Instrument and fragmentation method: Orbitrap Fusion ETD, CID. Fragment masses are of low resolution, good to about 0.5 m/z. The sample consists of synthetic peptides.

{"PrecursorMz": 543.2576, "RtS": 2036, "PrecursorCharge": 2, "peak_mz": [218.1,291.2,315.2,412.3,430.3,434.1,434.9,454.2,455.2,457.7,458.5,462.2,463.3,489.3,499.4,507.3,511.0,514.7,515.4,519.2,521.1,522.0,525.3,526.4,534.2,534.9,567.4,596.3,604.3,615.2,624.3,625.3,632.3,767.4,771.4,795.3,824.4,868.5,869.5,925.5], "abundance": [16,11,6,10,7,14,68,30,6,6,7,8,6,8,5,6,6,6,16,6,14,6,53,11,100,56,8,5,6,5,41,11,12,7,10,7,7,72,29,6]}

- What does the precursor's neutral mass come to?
  1084.501 Da, calculated as (m/z − 1.00728) × 2.

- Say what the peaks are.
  [(291.2, "y(3)"), (454.2, "y(4)"), (567.4, "y(5)"), (624.3, "y(6)"), (771.4, "y(7)"), (868.5, "y(8)"), (434.9, "y(8)^2+"), (218.1, "b(2)"), (315.2, "b(3)"), (462.2, "b(4)"), (519.2, "b(5)"), (632.3, "b(6)"), (795.3, "b(7)"), (615.2, "b(6)-17"), (434.1, "a(4)"), (604.3, "a(6)"), (767.4, "a(7)"), (824.4, "a(8)"), (534.2, "prec-18^2+"), (455.2, "y(4) iso1"), (625.3, "y(6) iso1"), (869.5, "y(8) iso1")]

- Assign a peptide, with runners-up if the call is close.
  CNPFGIYGSK - 99%

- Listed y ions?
  y3, y4, y5, y6, y7 and y8.

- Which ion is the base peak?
  m/z 534.2 is assigned as prec-18^2+, that is, the whole peptide after loss of water.